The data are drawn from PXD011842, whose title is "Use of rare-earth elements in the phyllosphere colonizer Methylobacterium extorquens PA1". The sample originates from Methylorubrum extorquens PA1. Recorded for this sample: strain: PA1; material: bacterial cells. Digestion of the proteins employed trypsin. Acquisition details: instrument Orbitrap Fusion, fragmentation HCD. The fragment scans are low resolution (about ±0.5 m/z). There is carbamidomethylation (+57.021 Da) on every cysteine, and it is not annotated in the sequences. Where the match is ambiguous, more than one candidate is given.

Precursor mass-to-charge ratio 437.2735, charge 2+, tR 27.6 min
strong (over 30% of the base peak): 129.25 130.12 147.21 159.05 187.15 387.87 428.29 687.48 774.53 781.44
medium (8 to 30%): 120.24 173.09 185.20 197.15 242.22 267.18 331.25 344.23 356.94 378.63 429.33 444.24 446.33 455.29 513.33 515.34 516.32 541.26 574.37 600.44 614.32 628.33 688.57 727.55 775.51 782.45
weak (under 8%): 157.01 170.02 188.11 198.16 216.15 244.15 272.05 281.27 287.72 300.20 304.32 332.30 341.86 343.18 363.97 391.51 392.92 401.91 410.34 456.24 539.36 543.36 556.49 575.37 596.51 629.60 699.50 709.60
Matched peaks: {"y1": 147.21, "y3": 331.25, "y4": 446.33, "y5": 574.37, "y5++": 287.72, "y6": 687.48, "y6++": 344.23, "y7": 774.53, "y7++": 387.87, "b2": 187.15, "b3": 300.20, "b5": 543.36, "b6": 614.32, "b7": 727.55, "y2-H2O": 242.22, "b4-H2O": 410.34, "b6-H2O": 596.51, "b7-H2O": 709.60, "a2": 159.05, "a5": 515.34, "a7": 699.50, "y5 isotope": 575.37, "y6 isotope": 688.57, "y7 isotope": 775.51}
Proposed peptide: VSLKDAIK - high
Formula: C39H72N10O12
Theoretical neutral mass: 872.5331 Da
Error: -0.8 ppm
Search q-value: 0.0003